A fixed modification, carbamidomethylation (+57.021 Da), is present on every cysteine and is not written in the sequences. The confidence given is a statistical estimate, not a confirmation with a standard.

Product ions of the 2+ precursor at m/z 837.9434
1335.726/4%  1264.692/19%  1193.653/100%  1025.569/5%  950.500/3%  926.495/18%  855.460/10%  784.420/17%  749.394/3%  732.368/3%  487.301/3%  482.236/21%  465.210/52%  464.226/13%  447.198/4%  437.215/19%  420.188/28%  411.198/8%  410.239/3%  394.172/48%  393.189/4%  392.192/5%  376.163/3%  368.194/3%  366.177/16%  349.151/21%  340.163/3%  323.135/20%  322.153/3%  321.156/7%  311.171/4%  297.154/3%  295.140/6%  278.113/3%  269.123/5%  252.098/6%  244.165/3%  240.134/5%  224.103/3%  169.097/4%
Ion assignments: int PA at 169.10, int PAA at 240.13, y2 at 244.17, b3-17 at 252.10, b3 at 269.12, int GPAA at 297.15, int PAAA at 311.17, b4-18 at 322.15, b4-17 at 323.14, b4 at 340.16, b5-18 at 393.19, b5-17 at 394.17, int PAVAA at 410.24, b5 at 411.20, b6-18 at 464.23, b6-17 at 465.21, b6 at 482.24, b9-17 at 732.37, b9 at 749.39, y8 at 784.42, y9 at 855.46, y10 at 926.50, y11 at 1025.57, y13 at 1193.65, y14 at 1264.69, y15 at 1335.73
Likeliest peptide: NGPAAAPAVAAPAATEAPK
Confidence: secure, 99%
Other candidates: none found
Modified residues: none; Elemental formula: C73H119N21O24; Theoretical neutral mass: 1673.8737 Da; Precursor mass error: -0.9 ppm; Intensity explained: 75%; Backbone bonds with an ion: 9 of 18; Species: Homo sapiens; Measured neutral mass: 1673.872 Da

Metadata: Sample species: Homo sapiens. Fragmentation = HCD.